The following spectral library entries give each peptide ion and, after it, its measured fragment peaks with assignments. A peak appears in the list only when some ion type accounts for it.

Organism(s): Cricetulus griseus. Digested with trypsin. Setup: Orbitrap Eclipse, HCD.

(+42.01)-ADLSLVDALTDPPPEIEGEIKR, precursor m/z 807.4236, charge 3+
175.119 6 y1
200.139 7 y3-NH3²⁺
201.123 5 int LS
229.082 3 b2
286.140 3 int VDA
314.171 5 a3
342.166 9 b3
401.204 3 a4
411.188 27 b4-H2O
429.198 10 b4
524.272 21 b5-H2O
535.796 6 y9²⁺
542.282 7 b5
584.323 21 y10²⁺
632.849 100 y11²⁺
641.351 9 b6
690.362 4 y12²⁺
740.885 4 y13²⁺
797.420 3 y14²⁺
827.414 4 b8
890.460 6 y16²⁺
939.994 4 y17²⁺
940.495 6 b9
1040.052 4 y19²⁺
1070.583 8 y9
1167.636 8 y10
1264.688 36 y11
1379.719 5 y12
Estimated confidence: 0.99